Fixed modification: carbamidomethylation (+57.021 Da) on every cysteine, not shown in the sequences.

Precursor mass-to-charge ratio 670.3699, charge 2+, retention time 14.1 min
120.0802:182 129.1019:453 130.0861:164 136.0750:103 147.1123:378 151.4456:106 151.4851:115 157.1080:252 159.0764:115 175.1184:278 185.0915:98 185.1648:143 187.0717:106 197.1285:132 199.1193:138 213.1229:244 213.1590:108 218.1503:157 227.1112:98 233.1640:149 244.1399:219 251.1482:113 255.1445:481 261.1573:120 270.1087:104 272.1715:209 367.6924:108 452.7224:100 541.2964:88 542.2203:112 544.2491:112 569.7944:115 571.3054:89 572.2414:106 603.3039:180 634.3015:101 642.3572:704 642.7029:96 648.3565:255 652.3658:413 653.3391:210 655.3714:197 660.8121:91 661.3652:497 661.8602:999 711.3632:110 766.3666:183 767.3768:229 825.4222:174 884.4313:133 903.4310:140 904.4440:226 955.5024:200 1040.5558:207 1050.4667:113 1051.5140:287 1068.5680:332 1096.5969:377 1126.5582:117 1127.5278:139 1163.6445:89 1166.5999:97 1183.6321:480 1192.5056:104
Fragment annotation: y1 = 175.1184; y2 = 272.1715; y10 = 1096.5969; y11 = 1183.6321; b2 = 244.1399; b10 = 1068.5680; y1-H2O = 157.1080; y2-NH3 = 255.1445; y11-NH3 = 1166.5999; b2-NH3 = 227.1112; precursor-H2O++ = 661.3652; precursor-NH3++ = 661.8602
Proposed peptide: RSPTVEPSTLPR
Confidence: probable, 90%
Chemical formula: C57H98N18O19
Error: -0.2 ppm
Bonds covered: 4 of 11
Taxon: Homo sapiens
Order not fixed by the main ion series: P3-L10

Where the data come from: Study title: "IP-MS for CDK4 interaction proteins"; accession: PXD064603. This one is from Homo sapiens. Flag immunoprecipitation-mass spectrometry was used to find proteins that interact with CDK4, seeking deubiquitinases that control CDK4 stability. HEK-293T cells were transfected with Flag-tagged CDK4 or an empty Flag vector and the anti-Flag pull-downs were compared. Sample details: strain: HEK-293T; material: cells; genotype: Flag-CDK4 overexpression; treatment: anti-Flag immunoprecipitation; time: 48 h after transfection; extract: Flag M2-agarose pull-down, SDS-PAGE. Proteolytic enzyme: trypsin. The fragmentation method was HCD, and the measurements were made on Orbitrap Fusion Lumos.